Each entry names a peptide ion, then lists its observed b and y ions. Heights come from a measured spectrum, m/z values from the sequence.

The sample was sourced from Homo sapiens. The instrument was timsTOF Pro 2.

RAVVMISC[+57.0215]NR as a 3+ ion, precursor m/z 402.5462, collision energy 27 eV
327.214	476	b3
426.282	354	b4
449.193	763	y3
536.225	610	y4
557.323	444	b5
649.309	999	y5
670.407	367	b6
780.349	121	y6

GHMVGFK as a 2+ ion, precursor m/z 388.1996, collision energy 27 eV
294.181	331	y2
326.128	999	b3
351.203	815	y3
450.271	456	y4
482.218	407	b5
581.312	353	y5
629.286	467	b6

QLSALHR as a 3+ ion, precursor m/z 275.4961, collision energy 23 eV
312.178	613	y2
329.182	131	b3
425.262	999	y3
496.299	361	y4
583.331	463	y5
696.415	273	y6

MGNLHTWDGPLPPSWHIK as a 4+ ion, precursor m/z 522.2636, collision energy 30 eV
397.256	292	y3
432.740	969	y7^2+
506.719	877	b9^2+
553.255	999	b5
555.245	786	b10^2+
670.367	420	y5
767.396	390	y13^2+
767.420	426	y6
840.382	505	b7
864.473	914	y7
1012.431	396	b9

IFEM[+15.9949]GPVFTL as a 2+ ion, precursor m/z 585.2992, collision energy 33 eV
233.150	333	y2
380.218	377	y3
390.202	568	b3
537.238	491	b4
576.339	410	y5
594.259	999	b5
691.312	218	b6
780.396	268	y7
790.380	109	b7
909.439	339	y8
937.449	448	b8
1038.496	131	b9

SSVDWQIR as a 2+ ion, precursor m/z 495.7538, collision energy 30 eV
416.262	309	y3
602.341	759	y4
703.305	232	b6
717.368	999	y5
816.436	575	y6
903.468	150	y7

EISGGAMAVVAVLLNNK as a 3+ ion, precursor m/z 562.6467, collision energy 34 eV
488.283	807	y4
700.435	577	y6
771.472	781	y7
816.392	999	b9
969.609	435	y9